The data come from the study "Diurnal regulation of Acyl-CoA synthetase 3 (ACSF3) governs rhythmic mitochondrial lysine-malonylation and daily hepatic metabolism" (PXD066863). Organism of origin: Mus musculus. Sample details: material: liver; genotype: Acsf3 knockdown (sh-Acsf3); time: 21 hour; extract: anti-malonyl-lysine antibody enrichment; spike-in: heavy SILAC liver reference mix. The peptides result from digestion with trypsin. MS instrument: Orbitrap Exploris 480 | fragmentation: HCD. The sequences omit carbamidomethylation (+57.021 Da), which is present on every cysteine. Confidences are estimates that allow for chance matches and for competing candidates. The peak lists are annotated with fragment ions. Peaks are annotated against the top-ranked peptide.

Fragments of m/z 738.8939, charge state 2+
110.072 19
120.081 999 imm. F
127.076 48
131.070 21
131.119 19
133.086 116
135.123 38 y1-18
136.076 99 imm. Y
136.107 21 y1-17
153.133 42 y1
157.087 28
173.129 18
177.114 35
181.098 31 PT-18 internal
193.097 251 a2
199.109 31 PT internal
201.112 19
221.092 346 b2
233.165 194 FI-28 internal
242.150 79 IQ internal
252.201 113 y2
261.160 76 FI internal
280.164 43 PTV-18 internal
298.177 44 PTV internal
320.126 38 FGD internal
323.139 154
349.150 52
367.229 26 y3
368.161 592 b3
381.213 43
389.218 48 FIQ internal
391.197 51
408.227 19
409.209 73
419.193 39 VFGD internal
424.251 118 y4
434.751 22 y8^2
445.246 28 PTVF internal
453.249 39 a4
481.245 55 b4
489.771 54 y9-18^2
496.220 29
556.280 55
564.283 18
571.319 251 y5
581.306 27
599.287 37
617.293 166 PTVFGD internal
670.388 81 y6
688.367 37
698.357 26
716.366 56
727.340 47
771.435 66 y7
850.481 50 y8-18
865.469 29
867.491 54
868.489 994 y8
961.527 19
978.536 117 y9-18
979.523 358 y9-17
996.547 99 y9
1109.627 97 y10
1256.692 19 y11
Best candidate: GYFIQPTVFGDVK[Label:13C(6)] [0.99]
Mods: a heavy SILAC label on K13; Monoisotopic mass: 1475.7756 Da; Explained intensity: 83%; Backbone bonds with an ion: 11 of 12; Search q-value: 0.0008; Precursor neutral mass: 1475.773 Da